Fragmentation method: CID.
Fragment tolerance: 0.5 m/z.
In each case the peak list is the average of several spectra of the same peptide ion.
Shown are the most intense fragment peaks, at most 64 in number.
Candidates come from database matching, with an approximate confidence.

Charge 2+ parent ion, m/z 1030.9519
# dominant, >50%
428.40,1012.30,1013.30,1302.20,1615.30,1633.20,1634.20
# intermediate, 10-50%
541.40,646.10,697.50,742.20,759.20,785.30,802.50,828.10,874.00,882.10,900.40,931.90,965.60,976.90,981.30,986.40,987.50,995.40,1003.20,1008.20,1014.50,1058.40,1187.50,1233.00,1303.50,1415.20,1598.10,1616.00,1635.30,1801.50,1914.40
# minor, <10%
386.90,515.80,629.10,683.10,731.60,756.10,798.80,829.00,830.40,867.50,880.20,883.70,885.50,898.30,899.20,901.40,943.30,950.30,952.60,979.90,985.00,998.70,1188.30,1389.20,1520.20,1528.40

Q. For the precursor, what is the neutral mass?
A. From (m/z − 1.00728) × 2 we get 2059.889 Da.

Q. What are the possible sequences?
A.
1. NEC(cam)ELLDEDDGDDIPALK [near certain, 99%]

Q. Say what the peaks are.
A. y4 428.40, y5 541.40, y8 828.10, y9 943.30, y10 1058.40, y11 1187.50, y12 1302.20, y13 1415.20, y14 1528.40, b5 646.10, b6 759.20, b7 874.00, b8 1003.20, b13 1520.20, b14 1633.20, b16 1801.50, y16-H2O++ 900.40, b3-NH3 386.90, b4-NH3 515.80, b5-NH3 629.10, b6-NH3 742.20, b8-NH3 986.40, b14-H2O 1615.30, y11 isotope 1188.30, b14 isotope 1634.20